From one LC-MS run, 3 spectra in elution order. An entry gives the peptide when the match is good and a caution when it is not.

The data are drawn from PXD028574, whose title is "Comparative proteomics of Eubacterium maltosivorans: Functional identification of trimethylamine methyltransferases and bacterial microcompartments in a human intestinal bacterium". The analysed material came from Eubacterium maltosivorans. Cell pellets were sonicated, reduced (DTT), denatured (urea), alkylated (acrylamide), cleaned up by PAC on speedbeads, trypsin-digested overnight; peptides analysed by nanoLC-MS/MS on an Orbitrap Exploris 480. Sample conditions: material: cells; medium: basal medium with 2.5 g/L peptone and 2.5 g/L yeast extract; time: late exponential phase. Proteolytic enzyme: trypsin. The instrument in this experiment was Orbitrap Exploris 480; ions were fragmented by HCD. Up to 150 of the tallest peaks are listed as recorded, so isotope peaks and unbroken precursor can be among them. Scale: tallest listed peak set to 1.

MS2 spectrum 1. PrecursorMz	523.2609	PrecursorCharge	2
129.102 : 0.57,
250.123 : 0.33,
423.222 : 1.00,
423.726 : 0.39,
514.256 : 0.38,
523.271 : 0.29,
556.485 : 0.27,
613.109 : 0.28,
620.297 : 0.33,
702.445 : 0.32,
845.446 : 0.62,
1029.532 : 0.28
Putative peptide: EAPKVCPACK
ID confidence: fairly high
Modifications: none
Elemental formula: C44H76N12O13S2
Backbone bonds with an ion: 3 of 9
Taxon: Eubacterium maltosivorans
Order taken from the database: E1-A2, P3-K4, V5-A8, C9-K10
Fragment matches:
129.102: y1-18
250.123: y2
423.222: y8(2+)
423.726: y8(2+) iso1
514.256: precursor-18(2+)
620.297: y6
845.446: y8

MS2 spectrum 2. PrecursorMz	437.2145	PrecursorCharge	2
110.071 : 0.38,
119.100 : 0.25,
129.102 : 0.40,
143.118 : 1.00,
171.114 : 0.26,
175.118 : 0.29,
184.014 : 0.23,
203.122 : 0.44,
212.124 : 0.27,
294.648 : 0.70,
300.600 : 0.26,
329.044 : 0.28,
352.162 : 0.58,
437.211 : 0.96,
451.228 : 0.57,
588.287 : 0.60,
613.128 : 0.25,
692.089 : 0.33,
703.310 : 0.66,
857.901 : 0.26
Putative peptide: GLDHFER
ID confidence: medium
Fragment matches:
110.071: imm(H)
143.118: a2
171.114: b2
175.118: y1
294.648: y4(2+)
352.162: y5(2+)
437.211: precursor(2+)
451.228: y3
588.287: y4
703.310: y5

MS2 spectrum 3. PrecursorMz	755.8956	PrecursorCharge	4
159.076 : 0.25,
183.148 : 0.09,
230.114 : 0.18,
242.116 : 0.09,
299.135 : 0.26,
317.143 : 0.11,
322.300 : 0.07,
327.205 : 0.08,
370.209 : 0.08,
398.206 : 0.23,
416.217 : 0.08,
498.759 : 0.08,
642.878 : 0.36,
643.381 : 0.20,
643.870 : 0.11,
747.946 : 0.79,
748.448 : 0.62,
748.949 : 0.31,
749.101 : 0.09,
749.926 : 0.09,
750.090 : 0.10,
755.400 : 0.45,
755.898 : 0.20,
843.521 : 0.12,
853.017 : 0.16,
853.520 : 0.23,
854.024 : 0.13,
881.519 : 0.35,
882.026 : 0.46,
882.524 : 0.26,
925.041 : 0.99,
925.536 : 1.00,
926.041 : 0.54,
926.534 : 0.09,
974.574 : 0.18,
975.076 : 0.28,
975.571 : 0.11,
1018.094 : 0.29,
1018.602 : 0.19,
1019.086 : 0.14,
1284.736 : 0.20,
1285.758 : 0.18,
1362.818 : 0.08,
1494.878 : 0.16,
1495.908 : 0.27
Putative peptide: none found